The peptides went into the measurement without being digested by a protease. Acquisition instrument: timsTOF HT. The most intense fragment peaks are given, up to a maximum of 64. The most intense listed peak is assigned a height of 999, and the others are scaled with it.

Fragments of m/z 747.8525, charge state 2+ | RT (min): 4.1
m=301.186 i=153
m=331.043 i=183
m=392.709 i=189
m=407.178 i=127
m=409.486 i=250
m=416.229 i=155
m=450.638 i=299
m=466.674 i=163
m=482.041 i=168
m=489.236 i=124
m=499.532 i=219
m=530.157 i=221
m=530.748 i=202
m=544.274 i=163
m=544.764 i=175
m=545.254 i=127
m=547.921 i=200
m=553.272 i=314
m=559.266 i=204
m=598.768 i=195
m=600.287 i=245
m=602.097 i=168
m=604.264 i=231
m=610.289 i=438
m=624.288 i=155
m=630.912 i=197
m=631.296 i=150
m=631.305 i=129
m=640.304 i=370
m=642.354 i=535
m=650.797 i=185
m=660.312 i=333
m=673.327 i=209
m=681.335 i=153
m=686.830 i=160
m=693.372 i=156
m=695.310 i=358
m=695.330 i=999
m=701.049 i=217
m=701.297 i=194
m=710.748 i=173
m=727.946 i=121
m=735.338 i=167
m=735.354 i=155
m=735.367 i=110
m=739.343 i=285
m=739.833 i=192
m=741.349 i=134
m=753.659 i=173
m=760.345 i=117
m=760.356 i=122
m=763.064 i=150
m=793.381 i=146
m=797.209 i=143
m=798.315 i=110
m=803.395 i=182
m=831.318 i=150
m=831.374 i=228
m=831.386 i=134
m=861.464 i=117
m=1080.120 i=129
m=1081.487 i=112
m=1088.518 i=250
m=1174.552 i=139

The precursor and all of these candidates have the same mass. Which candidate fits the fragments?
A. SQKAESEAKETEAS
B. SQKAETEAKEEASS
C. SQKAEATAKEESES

Best fit: A
Matched b and y ions stand at 10 for A, 3 for B and 3 for C.

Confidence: secure
Explained peaks:
407.178	y4
544.274	b5
544.764	b10^2+
631.296	y12-H2O^2+
631.305	b6
640.304	y12^2+
695.330	b13^2+
735.354	y7
739.343	parent-NH3^2+
760.345	b7
803.395	a8
831.386	b8
1088.518	b10